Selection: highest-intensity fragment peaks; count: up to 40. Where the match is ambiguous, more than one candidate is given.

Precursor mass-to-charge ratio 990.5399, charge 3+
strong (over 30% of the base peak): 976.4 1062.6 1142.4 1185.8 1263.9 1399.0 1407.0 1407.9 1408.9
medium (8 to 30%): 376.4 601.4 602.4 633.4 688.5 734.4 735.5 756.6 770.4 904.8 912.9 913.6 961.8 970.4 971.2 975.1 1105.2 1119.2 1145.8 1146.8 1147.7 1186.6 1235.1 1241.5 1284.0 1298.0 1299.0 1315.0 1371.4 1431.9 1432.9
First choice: [TMT6plex]-N[Deamidated]TGVSPASRPSPGTPTSPSNLTSGLK[TMT6plex] 0.20; or [TMT6plex]-NTGVSPASRPSPGTPTSPSNLTSGLK[TMT6plex] with an M+1 precursor 0.20
Observed mass: 2968.598 Da
Assigned peaks for the leading candidate:
376.4,y1
633.4,y4
734.4,y5
1145.8,y9
770.4,b14++
912.9,b17++
1241.5,b24++
1298.0,b25++
961.8,y7 or b18++
735.5,y5 isotope
1146.8,y9 isotope

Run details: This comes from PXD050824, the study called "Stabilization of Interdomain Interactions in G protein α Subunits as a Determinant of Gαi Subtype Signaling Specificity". Organism(s): Homo sapiens. Protein digestion was performed with trypsin. The peptide ions were fragmented by CID; the mass spectrometer was Orbitrap Fusion. Fragment m/z values are accurate only to about 0.5.